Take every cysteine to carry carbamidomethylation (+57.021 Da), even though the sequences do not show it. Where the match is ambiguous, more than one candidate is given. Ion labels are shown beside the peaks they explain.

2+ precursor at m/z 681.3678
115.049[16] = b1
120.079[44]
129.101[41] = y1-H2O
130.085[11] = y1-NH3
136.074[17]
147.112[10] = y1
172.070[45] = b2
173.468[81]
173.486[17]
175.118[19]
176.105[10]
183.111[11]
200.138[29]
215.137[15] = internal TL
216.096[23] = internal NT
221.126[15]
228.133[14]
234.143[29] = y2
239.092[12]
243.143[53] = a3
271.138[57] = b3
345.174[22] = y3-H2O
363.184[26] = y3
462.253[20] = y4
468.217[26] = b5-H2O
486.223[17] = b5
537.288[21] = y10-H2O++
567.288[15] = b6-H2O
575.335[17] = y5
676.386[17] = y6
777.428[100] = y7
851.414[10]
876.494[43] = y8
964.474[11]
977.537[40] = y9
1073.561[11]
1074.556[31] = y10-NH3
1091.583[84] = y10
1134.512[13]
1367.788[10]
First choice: (+43.01)-AGVNTVTTLVESK (prob. 90%)
Calculated mass: 1360.7198 Da; Precursor error: +0.9 ppm; Matched intensity: 71%; Order not fixed by the main ion series: none

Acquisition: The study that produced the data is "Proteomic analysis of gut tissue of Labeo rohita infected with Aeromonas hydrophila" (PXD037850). organism=Labeo rohita. Conditions of this sample: material: intestine tissue; treatment: vehicle (PBS injection); time: 48 hours post infection. Proteolysis was carried out with trypsin. Fragmentation by HCD; spectra measured on Orbitrap Fusion.